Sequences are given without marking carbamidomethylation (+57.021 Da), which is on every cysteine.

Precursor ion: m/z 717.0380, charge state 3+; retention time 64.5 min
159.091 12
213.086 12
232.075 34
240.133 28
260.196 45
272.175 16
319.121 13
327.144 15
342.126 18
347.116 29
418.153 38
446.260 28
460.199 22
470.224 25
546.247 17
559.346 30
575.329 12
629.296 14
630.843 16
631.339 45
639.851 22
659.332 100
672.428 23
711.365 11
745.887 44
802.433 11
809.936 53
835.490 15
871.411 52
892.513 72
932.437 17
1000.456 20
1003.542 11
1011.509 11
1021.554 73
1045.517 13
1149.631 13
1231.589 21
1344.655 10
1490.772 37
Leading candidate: KACWIPDEKEGYLLGEIK, 99%
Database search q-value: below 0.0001 | Neutral mass: 2148.092 Da
Labelled peaks:
* 659.332 = b5
* 1021.554 = y9
* 892.513 = y8
* 871.411 = b7
* 260.196 = y2
* 631.339 = y11-NH3++
* 745.887 = y13++
* 418.153 = internal ACW
* 1490.772 = y13
* 232.075 = internal AC
* 559.346 = y5
* 347.116 = internal CW
* 446.260 = y4
* 470.224 = internal PDEK
* 672.428 = y6
* 639.851 = y11++
* 460.199 = internal CWI
* 1000.456 = b8
* 342.126 = internal PDE
* 546.247 = b4
* 630.843 = y11-H2O++
* 835.490 = y7
* 629.296 = b10++
* 319.121 = internal CW-CO
* 213.086 = internal PD
* 575.329 = y10++
* 159.091 = immonium W
* 1003.542 = y9-H2O
* 802.433 = y14++
* 711.365 = precursor-NH3+++

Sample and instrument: Organism: Nasonia vitripennis. The protease here was trypsin. These spectra were measured on Q Exactive HF.